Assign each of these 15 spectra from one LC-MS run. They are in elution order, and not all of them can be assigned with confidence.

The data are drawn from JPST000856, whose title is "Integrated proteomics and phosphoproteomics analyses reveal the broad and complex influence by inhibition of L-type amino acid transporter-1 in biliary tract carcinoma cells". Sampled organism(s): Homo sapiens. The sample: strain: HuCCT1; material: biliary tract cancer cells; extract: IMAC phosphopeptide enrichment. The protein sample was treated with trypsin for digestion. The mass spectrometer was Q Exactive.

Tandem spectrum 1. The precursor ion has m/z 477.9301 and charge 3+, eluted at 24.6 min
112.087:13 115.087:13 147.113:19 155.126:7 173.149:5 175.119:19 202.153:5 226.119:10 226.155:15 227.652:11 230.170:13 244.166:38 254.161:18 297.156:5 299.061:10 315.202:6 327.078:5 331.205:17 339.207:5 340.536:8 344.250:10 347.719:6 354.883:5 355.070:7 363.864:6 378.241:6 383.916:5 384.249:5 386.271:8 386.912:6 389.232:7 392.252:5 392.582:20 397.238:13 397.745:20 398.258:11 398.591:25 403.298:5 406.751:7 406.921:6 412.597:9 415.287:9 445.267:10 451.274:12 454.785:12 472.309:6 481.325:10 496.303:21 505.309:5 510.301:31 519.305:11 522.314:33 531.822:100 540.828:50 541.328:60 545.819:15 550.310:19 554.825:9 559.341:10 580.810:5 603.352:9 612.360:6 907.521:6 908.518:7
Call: no reliable match

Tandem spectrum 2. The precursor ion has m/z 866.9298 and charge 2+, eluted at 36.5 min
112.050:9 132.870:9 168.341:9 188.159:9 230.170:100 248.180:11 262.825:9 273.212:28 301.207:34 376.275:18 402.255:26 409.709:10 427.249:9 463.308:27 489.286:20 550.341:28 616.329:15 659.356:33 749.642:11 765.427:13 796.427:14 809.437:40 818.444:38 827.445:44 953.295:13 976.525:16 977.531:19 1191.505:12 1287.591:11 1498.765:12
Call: (+229.16)-ATSTS(+79.97)PNSQSSK(+229.16)
Match probability: 80%
Other contenders: (+229.16)-ATST(+79.97)SPNSQSSK(+229.16) 20%
Protein match: Protein PRRC2C (PRRC2C, Q9Y520)
Peak identities for the leading candidate: 230.17 whole tag; 273.21 a1; 301.21 b1; 376.28 y1; 402.26 b2; 463.31 y2; 489.29 b3; 550.34 y3; 659.36 b5-H3PO4; 765.43 y5; 976.53 y7; 977.53 y7+i

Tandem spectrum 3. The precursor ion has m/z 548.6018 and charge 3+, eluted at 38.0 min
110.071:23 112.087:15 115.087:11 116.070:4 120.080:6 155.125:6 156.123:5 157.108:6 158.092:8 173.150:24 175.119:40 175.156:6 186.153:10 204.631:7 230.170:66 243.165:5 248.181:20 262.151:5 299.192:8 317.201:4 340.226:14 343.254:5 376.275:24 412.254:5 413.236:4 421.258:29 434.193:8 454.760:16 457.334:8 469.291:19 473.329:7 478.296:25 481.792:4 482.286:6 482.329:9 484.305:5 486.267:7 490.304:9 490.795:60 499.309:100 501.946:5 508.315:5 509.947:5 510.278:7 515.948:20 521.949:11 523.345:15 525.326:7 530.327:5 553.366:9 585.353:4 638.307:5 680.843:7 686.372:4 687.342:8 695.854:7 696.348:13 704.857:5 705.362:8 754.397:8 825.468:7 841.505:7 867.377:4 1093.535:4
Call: (+229.16)-SHS(+79.97)DNDRFK(+229.16)
Match probability: 80%
Other contenders: (+229.16)-S(+79.97)HSDNDRFK(+229.16) 20%
Protein match: Serine/arginine-rich splicing factor 10 (SRSF10, O75494)
Peak identities for the leading candidate: 110.07 H immonium; 112.09 R-NH3 immonium; 120.08 F immonium; 230.17 whole tag; 317.20 b1; 340.23 y3^2; 376.28 y1; 434.19 b6-H3PO4^2; 454.76 y5^2; 515.95 prec-H3PO4^3; 523.35 y2; 638.31 b4-H3PO4; 867.38 b6-H3PO4

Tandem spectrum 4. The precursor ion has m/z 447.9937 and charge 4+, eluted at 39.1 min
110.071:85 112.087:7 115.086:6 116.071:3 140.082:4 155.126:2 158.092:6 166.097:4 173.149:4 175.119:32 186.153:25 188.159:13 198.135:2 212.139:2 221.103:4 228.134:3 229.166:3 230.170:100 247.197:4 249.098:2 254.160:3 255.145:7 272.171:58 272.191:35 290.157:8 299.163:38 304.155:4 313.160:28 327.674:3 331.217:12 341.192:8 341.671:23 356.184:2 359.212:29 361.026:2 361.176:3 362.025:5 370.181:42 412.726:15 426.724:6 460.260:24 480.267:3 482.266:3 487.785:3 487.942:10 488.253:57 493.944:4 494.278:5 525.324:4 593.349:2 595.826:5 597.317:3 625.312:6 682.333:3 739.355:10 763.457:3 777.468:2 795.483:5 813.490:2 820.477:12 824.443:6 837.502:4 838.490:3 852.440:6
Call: not identified

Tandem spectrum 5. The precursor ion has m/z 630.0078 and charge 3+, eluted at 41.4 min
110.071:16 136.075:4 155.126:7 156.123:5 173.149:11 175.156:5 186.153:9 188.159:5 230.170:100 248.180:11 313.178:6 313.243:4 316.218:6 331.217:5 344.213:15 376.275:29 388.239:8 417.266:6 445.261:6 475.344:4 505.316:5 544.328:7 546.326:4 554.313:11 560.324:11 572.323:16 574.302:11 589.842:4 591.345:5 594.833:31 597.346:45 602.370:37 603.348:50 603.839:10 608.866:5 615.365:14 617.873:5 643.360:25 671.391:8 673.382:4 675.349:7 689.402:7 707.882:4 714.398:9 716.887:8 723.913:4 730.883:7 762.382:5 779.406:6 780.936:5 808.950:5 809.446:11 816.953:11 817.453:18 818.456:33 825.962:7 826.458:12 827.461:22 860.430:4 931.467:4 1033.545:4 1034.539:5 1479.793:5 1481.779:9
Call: (+229.16)-NTETSK(+229.16)S(+79.97)PEK(+229.16)
Match probability: 95%
Other contenders: none
Protein match: AP-3 complex subunit delta-1 (AP3D1, O14617)
Peak identities: 230.17 whole tag; 316.22 a1; 344.21 b1; 376.28 y1; 417.27 a2; 445.26 b2; 505.32 y2; 560.32 b6^2; 574.30 b3; 594.83 b7-H3PO4^2; 597.35 prec-H3PO4^3; 602.37 y3; 608.87 y7-H3PO4^2; 643.36 b8-H3PO4^2; 671.39 y4-H3PO4; 673.38 y8-H3PO4^2; 675.35 b4; 707.88 b9-H3PO4^2; 723.91 y9-H3PO4^2; 762.38 b5

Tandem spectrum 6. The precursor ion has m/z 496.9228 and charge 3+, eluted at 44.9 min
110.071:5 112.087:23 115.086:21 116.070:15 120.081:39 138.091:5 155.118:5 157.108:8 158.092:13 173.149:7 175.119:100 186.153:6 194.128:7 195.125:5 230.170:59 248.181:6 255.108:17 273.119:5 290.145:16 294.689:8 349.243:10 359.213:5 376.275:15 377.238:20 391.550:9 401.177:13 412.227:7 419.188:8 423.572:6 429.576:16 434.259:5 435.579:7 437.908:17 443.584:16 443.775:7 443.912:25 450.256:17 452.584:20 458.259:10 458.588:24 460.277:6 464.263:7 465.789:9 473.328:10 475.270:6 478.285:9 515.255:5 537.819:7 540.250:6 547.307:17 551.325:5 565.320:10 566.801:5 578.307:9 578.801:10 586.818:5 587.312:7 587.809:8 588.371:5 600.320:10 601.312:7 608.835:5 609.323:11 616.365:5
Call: (+229.16)-FTS(+79.97)IRREDR
Match probability: 85%
Other contenders: none
Protein match: Cell surface hyaluronidase CEMIP2 (CEMIP2, Q9UHN6)
Peak identities: 112.09 R-NH3 immonium; 120.08 F immonium; 157.11 y1-H2O; 158.09 y1-NH3; 175.12 y1; 230.17 whole tag; 273.12 y2-NH3; 290.15 y2; 349.24 a1; 377.24 b1; 401.18 y3-H2O; 419.19 y3; 460.28 b2-H2O; 464.26 prec-H3PO4^3; 478.29 b2; 547.31 b3-H3PO4; 551.33 b7-H3PO4^2; 608.84 b8-H3PO4^2

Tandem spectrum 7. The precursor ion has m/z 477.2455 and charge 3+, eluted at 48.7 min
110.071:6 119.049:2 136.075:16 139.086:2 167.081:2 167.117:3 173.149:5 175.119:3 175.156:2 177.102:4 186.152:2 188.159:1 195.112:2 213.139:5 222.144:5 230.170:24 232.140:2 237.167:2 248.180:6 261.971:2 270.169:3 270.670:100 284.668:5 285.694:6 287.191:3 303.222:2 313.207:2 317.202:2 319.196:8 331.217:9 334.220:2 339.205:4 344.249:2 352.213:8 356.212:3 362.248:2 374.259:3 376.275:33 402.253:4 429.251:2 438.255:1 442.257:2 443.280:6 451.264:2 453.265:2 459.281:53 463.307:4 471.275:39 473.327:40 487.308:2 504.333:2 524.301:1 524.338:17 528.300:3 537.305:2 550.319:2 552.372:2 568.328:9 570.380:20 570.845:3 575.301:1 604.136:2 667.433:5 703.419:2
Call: none found

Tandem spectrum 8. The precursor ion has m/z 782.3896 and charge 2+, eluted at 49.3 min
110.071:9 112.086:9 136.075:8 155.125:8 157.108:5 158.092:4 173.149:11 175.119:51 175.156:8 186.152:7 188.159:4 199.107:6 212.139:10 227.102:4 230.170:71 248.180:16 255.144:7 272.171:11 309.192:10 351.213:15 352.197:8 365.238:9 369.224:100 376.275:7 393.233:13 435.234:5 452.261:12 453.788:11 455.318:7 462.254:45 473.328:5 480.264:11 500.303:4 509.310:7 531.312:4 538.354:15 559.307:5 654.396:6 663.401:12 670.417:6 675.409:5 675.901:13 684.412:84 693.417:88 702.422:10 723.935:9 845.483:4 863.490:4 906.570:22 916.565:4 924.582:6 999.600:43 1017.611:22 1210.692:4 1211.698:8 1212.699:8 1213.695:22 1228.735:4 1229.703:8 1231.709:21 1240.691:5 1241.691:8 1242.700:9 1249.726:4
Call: (+229.16)-YS(+79.97)PK(+229.16)T(+79.97)PPR
Match probability: 99%
Other contenders: none
Peak identities: 112.09 R-NH3 immonium; 136.08 Y immonium; 157.11 y1-H2O; 158.09 y1-NH3; 175.12 y1; 230.17 whole tag; 255.14 y2-NH3; 272.17 y2; 351.21 y3-H2O; 352.20 y3-NH3; 365.24 a1; 369.22 y3; 393.23 b1; 452.26 y4-H3PO4; 453.79 y6-H3PO4^2; 462.25 b2-H3PO4; 559.31 b3-H3PO4; 906.57 y6-H3PO4; 916.57 b4-H3PO4

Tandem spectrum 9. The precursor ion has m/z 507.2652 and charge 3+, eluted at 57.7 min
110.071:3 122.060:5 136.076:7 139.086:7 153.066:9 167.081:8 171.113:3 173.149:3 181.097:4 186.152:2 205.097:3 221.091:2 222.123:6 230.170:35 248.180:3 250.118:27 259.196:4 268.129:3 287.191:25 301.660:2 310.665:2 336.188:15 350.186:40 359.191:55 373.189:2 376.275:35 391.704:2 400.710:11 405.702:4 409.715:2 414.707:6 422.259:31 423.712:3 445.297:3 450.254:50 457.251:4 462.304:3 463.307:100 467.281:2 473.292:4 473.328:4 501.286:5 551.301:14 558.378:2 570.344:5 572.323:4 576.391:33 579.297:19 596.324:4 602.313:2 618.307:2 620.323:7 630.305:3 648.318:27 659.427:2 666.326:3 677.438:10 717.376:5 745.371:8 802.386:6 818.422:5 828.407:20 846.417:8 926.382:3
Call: (+229.16)-GYES(+79.97)PTLSK(+229.16)
Match probability: 99%
Other contenders: none
Protein match: Very large A-kinase anchor protein (CRYBG3, Q68DQ2)
Peak identities: 136.08 Y immonium; 230.17 whole tag; 259.20 a1; 287.19 b1; 376.28 y1; 422.26 a2; 445.30 y2-H2O; 450.25 b2; 463.31 y2; 551.30 a3; 558.38 y3-H2O; 576.39 y3; 579.30 b3; 648.32 b4-H3PO4; 659.43 y4-H2O; 677.44 y4; 745.37 b5-H3PO4; 846.42 b6-H3PO4; 926.38 b6-H2O

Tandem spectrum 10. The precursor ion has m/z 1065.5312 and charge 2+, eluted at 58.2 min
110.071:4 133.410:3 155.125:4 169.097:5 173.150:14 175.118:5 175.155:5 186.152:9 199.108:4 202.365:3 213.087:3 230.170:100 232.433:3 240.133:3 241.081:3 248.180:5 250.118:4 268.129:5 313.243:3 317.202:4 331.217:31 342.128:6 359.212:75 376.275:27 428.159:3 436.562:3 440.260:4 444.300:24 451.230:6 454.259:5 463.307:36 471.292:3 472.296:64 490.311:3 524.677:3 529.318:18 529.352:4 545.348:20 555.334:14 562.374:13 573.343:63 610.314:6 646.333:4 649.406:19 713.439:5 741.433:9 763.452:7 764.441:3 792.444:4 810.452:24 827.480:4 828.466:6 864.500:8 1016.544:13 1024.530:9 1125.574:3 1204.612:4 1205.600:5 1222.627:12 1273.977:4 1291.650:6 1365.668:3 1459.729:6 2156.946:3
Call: (+229.16)-ELTPAS(+79.97)PTC(+57.02)TNSVSK(+229.16)
Match probability: 99%
Other contenders: none
Protein match: DNA excision repair protein ERCC-5 (ERCC5, P28715)
Peak identities: 169.10 int(PA); 199.11 int(TP); 230.17 whole tag; 331.22 a1; 359.21 b1; 376.28 y1; 444.30 a2; 463.31 y2; 472.30 b2; 545.35 a3; 555.33 b3-H2O; 562.37 y3; 573.34 b3; 646.33 y10-H3PO4^2; 649.41 y4; 713.44 a5; 741.43 b5; 763.45 y5; 810.45 b6-H3PO4; 864.50 y6; 1016.54 prec-H3PO4^2; 1024.53 y7; 1125.57 y8; 1204.61 y9-H2O; 1205.60 y9-NH3; 1222.63 y9; 1291.65 y10-H3PO4; 1459.73 y12-H3PO4

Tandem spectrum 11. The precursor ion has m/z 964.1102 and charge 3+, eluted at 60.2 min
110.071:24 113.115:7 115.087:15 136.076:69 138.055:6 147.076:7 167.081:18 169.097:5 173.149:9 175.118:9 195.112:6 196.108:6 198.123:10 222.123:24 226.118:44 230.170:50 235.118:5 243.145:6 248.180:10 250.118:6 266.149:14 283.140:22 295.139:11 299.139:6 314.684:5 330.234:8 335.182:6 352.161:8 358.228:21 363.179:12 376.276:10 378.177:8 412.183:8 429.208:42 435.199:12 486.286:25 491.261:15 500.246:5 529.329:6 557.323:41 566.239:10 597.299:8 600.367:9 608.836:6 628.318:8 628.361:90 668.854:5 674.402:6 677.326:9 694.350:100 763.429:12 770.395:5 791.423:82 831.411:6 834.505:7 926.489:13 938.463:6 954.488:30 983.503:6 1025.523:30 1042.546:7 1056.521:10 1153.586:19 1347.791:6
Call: (+229.16)-QQAAYYAQTS(+79.97)PQGMPQHPPAPQGQ
Match probability: 85%
Other contenders: (+229.16)-QQAAYYAQT(+79.97)SPQGMPQHPPAPQGQ 15%
Protein match: Far upstream element-binding protein 1 (FUBP1, Q96AE4)
Peak identities for the leading candidate: 110.07 H immonium; 136.08 Y immonium; 147.08 y1; 169.10 int(PA); 195.11 int(PP); 198.12 int(PQ-CO); 226.12 int(PQ); 230.17 whole tag; 235.12 int(HP); 266.15 int(PPA); 283.14 int(PQG); 330.23 a1; 358.23 b1; 363.18 int(PQH); 412.18 y4-NH3; 429.21 y4; 486.29 b2; 491.26 int(PPAPQ); 500.25 y5; 529.33 a3; 557.32 b3; 597.30 y6; 600.37 a4; 628.32 int(PQHPPA); 628.36 b4; 677.33 y7-NH3; 694.35 y7; 763.43 a5; 791.42 b5; 831.41 y8; 926.49 a6; 954.49 b6; 1025.52 b7; 1056.52 y10; 1153.59 b8

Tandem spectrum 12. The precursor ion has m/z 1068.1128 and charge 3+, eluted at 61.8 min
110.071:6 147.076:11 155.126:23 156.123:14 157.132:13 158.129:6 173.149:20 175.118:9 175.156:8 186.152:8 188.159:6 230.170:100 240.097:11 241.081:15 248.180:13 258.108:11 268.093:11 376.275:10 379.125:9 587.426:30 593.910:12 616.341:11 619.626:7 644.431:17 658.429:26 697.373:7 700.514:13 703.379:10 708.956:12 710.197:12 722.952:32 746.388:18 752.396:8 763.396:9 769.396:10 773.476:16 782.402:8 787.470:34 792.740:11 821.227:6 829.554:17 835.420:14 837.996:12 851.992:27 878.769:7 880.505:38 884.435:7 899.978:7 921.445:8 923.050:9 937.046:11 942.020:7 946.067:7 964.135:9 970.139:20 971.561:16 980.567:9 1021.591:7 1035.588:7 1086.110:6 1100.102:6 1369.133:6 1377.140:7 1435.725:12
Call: no confident match

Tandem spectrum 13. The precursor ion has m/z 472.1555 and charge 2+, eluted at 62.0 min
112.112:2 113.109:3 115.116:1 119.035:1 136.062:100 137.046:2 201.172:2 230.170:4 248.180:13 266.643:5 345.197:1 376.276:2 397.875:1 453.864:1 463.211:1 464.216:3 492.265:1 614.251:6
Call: no peptide assigned

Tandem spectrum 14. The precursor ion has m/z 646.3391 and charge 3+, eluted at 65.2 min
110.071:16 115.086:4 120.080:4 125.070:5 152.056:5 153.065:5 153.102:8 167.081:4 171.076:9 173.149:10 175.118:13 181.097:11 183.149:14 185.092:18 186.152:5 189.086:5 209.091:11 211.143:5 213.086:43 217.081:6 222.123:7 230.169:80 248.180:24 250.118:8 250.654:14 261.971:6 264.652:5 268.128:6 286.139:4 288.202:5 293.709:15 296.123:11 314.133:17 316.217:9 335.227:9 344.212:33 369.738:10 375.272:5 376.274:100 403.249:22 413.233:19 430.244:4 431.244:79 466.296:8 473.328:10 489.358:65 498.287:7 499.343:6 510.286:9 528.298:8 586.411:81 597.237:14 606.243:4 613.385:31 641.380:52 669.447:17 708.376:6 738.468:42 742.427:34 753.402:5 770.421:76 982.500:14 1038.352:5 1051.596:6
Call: (+229.16)-NSPLEPDTST(+79.97)PLK(+229.16)
Match probability: 95%
Other contenders: none
Protein match: Histone acetyltransferase KAT6A (KAT6A, Q92794)
Peak identities: 167.08 int(SP-H2O); 171.08 int(TS-H2O); 183.15 int(PL-CO); 185.09 int(SP); 189.09 int(TS); 211.14 int(PL); 213.09 int(PD); 217.08 int(DT); 230.17 whole tag; 293.71 y3^2; 296.12 int(PDT-H2O); 314.13 int(PDT); 316.22 a1; 335.23 y4-H3PO4^2; 344.21 b1; 376.27 y1; 403.25 a2; 413.23 b2-H2O; 431.24 b2; 489.36 y2; 510.29 b3-H2O; 528.30 b3; 586.41 y3; 613.39 a4; 641.38 b4; 669.45 y4-H3PO4; 742.43 a5; 753.40 b5-NH3; 770.42 b5; 982.50 b7

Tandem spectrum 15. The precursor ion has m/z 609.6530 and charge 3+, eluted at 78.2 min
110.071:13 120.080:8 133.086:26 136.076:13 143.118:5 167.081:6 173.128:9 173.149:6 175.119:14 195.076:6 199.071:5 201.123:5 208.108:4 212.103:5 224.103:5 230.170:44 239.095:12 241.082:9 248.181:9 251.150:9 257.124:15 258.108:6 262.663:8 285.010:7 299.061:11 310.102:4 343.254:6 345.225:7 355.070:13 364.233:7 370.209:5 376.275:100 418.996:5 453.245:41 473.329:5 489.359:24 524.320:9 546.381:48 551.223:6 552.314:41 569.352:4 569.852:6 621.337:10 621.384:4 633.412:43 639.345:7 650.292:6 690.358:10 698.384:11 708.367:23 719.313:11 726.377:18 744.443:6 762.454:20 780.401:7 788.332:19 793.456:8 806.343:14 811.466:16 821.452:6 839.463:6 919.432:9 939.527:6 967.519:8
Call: not identified